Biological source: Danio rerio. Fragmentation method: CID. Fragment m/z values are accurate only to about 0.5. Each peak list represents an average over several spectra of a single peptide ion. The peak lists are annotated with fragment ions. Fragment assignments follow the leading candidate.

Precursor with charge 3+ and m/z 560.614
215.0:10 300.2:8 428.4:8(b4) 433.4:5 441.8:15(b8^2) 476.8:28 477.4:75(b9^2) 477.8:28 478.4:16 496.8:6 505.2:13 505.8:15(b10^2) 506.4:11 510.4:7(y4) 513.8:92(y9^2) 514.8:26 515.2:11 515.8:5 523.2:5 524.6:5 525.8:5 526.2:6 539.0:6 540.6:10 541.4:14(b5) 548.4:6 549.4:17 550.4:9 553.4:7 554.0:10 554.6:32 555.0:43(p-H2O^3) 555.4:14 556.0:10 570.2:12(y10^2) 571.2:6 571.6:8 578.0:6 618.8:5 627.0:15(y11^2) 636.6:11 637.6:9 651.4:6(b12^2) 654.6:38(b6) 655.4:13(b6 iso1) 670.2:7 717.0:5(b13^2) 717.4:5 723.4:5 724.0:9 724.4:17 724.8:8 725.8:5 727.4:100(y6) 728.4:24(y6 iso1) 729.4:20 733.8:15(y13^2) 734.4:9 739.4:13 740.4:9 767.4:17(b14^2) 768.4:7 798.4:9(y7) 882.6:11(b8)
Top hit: TLNVLINNAGC[Carbamidomethyl]MMTK
P(correct): 0.99
Alternatives: none in contention
Formula: C69H122N20O22S3; Monoisotopic mass: 1678.8205 Da; Matched intensity: 53%; Order taken from the database: T1-L2, N3-V4